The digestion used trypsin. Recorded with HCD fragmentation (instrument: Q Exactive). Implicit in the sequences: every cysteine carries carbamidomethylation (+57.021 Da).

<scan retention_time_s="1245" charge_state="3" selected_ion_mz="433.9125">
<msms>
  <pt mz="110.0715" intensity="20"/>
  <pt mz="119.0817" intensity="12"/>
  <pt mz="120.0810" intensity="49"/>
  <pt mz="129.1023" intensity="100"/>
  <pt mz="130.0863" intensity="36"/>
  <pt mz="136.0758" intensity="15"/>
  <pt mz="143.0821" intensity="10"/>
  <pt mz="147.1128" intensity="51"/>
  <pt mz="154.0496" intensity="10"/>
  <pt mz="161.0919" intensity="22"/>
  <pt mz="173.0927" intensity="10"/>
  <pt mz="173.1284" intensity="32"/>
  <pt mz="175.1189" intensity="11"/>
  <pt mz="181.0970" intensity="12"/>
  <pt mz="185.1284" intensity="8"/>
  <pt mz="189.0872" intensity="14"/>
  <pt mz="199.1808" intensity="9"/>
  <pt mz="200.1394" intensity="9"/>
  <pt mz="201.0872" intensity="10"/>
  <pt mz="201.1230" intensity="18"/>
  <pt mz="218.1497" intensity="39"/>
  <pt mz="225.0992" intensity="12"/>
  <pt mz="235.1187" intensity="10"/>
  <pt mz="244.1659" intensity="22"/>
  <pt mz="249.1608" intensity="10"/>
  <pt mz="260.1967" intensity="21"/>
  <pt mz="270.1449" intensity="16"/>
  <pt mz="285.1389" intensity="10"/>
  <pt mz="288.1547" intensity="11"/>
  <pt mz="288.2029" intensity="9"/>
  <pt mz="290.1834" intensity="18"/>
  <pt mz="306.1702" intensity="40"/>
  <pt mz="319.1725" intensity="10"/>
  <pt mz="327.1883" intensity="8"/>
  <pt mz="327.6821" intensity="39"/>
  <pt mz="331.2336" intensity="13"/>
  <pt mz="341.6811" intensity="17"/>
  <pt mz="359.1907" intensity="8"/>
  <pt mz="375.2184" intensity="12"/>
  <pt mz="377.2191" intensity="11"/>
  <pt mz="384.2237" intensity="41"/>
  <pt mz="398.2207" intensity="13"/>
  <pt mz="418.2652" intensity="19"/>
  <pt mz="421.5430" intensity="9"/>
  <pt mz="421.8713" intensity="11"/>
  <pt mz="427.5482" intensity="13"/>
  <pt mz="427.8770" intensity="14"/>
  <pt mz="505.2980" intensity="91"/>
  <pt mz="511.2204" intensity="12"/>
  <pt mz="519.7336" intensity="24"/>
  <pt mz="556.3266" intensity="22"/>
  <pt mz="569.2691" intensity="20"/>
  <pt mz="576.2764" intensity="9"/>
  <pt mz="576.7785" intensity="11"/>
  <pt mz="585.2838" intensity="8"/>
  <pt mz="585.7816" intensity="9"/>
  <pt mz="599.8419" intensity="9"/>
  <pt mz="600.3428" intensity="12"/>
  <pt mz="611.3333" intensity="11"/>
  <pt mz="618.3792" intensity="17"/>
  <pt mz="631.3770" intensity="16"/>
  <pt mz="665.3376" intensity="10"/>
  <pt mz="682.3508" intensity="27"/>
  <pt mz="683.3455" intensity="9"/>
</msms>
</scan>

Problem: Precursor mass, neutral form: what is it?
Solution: Neutral mass = 3 × (m/z − 1.00728) = 1298.716 Da.

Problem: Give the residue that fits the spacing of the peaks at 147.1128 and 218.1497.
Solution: The step is 71.0369; alanine (A) has residue mass 71.0371 and matches it.

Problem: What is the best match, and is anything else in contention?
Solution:
1. TSHKDILSSIAK 0.99

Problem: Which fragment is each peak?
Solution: 129.1023 y1-18; 505.2980 y5; 147.1128 y1; 218.1497 y2; 130.0863 y1-17; 682.3508 b6; 556.3266 y10(2+); 161.0919 a2; 569.2691 b5; 110.0715 imm. H; 418.2652 y4; 201.1230 y2-17; 341.6811 b6(2+); 618.3792 y6; 270.1449 internal-LSS-18; 189.0872 b2; 331.2336 y3; 398.2207 b7(2+); 600.3428 y11(2+) isotope; 288.1547 internal-LSS; 285.1389 b5(2+); 599.8419 y11(2+); 200.1394 y2-18; 359.1907 internal-SSIA

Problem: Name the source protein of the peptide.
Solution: ATP synthase subunit alpha (PSYICH_LOCUS15136, A0A9P0DC57), residues 515 to 526.